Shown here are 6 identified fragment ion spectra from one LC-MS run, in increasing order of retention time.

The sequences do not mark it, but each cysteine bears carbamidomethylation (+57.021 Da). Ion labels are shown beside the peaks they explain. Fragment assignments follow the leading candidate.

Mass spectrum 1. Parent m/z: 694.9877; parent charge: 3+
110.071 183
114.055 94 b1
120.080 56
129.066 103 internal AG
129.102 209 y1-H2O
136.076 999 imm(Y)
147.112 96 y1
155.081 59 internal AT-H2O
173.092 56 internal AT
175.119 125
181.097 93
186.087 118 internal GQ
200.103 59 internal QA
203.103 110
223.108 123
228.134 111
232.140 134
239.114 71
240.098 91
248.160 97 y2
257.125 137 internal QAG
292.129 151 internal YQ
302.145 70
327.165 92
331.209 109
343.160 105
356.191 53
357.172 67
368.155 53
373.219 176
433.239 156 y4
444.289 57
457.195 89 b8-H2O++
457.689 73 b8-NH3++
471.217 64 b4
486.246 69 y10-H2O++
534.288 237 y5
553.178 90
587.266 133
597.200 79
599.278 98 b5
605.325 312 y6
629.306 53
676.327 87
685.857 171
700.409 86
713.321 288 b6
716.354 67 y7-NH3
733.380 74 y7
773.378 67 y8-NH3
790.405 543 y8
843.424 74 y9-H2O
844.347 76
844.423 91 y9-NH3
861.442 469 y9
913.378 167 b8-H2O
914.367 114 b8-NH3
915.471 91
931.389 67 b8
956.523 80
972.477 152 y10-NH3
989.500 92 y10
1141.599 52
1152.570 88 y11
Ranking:
1) [Acetyl]-ADNKQNMSYQAGQATGQTK - 98%
Monoisotopic mass: 2081.9436 Da; Matched intensity: 66%; Backbone bonds with an ion: 14 of 18; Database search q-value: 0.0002; Precursor neutral mass: 2081.941 Da
Likely also present: VQQQGQM[Oxidation]QGQQQQQIVGR [z=3] - 175.119 (y1), 228.134 (b2), 232.140 (y2), 331.209 (y3), 356.191 (b3), 444.289 (y4), 700.409 (y6), 956.523 (y8), 1141.599 (y10)

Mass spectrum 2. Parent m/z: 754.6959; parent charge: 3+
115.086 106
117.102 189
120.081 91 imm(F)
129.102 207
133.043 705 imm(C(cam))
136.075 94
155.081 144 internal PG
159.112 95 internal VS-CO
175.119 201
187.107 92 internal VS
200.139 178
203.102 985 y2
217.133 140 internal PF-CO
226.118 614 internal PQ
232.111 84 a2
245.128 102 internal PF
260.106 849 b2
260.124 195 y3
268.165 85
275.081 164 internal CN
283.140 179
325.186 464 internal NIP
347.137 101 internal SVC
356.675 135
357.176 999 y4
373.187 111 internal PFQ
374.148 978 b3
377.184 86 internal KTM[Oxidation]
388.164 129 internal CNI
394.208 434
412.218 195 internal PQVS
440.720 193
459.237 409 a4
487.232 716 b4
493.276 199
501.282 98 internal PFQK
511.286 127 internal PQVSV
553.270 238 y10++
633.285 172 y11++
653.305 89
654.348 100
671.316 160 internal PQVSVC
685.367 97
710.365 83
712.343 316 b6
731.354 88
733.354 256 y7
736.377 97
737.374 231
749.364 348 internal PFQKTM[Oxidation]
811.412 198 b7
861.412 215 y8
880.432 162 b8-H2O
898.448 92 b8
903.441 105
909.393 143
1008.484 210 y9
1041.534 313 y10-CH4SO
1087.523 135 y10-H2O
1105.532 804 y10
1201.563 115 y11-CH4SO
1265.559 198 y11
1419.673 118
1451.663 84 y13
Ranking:
1) VCNIPQVSVCPFQKTM[Oxidation]PGPS - 99%
Monoisotopic mass: 2261.0643 Da; Matched intensity: 79%; Backbone bonds with an ion: 14 of 19; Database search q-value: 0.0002; Precursor neutral mass: 2261.066 Da

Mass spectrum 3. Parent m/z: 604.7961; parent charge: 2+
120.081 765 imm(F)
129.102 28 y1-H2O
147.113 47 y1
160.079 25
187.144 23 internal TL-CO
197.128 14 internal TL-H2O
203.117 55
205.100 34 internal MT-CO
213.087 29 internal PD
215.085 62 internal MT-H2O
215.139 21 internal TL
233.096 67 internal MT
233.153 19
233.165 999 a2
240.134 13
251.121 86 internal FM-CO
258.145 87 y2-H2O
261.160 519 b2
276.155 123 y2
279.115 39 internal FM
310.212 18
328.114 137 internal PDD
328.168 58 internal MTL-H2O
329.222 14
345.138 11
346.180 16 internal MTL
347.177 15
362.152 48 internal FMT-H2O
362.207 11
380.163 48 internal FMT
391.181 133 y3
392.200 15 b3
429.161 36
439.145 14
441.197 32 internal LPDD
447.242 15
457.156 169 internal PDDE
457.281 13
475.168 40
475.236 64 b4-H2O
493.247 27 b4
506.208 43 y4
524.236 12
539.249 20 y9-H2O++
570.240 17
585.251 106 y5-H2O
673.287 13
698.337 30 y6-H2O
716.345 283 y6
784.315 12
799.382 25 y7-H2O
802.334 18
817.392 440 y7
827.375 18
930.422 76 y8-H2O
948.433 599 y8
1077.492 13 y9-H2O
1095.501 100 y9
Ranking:
1) LFMTLPDDEK - 99%
Monoisotopic mass: 1207.5795 Da; Matched intensity: 93%; Backbone bonds with an ion: 8 of 9; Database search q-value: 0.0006; Precursor neutral mass: 1207.578 Da

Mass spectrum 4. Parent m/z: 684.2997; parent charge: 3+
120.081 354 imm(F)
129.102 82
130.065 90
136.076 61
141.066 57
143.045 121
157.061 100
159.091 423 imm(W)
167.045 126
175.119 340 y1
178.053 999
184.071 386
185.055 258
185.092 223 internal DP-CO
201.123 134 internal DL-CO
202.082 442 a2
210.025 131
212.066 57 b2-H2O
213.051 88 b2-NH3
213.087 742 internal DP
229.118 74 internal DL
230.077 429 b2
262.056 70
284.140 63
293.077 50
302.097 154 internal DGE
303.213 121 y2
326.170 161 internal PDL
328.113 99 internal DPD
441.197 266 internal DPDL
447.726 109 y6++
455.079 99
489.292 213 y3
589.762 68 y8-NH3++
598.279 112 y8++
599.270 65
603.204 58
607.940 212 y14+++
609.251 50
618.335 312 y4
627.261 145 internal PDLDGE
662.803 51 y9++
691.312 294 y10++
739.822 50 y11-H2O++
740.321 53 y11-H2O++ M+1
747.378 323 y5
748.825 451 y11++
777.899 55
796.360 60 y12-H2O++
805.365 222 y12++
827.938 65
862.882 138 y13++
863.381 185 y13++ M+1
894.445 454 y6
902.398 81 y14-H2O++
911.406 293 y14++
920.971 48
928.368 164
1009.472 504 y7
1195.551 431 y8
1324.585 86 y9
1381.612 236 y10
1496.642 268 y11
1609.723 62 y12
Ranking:
1) NDPDLDGEWDFEEWKR - 99%
Monoisotopic mass: 2049.8704 Da; Matched intensity: 75%; Backbone bonds with an ion: 14 of 15; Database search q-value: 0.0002; Precursor neutral mass: 2049.877 Da

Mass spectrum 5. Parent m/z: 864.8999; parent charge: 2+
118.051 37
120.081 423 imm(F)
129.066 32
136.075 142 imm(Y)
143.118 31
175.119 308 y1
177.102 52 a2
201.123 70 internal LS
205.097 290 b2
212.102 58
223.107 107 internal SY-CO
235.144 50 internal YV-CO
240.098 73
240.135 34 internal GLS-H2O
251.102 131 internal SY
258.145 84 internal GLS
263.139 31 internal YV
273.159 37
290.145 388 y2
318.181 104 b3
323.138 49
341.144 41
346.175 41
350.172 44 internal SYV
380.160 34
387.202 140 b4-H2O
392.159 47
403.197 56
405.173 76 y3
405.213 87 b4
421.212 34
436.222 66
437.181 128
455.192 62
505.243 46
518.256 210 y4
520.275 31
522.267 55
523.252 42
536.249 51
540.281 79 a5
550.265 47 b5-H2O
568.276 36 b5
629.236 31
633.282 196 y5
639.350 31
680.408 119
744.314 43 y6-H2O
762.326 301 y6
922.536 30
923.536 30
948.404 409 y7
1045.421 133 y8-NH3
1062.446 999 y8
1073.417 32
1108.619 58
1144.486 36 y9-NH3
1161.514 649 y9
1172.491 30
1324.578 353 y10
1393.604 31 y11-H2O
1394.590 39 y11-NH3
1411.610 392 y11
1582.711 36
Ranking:
1) FGLSYVNWEDLDDR - 99%
Monoisotopic mass: 1727.7791 Da; Matched intensity: 82%; Backbone bonds with an ion: 12 of 13; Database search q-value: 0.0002; Precursor neutral mass: 1727.785 Da

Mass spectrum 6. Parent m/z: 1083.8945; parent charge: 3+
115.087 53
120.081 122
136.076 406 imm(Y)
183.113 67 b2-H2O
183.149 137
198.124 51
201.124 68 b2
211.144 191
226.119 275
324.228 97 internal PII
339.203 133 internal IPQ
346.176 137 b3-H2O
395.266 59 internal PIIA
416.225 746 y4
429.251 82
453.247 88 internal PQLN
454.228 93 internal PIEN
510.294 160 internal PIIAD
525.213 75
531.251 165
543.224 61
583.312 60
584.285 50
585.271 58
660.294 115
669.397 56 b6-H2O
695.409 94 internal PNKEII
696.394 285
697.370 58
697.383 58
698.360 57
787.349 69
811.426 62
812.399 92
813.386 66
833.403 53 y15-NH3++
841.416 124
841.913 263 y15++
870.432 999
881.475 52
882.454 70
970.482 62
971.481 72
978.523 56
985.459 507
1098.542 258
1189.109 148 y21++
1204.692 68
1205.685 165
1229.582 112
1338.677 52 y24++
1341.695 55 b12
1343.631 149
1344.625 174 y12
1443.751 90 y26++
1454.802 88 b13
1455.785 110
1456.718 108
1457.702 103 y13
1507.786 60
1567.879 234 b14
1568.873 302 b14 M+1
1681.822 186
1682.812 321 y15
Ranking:
1) VTYPIIADPNKEIIPQLNM[Oxidation]VDPIENGPSR - 90%
Monoisotopic mass: 3248.6751 Da; Matched intensity: 43%; Backbone bonds with an ion: 10 of 28; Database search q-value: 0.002; Precursor neutral mass: 3248.662 Da

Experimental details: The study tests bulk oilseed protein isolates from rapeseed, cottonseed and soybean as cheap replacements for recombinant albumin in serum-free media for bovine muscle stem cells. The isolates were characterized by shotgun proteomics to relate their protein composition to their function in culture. Sample conditions: organism: Brassica napus; material: rapeseed protein isolate; extract: alkaline extraction, acid precipitation, soluble at pH 7.2, ultrafiltration 3 kDa. Protease: trypsin. MS2 spectra: HCD, acquired on Orbitrap Exploris 480.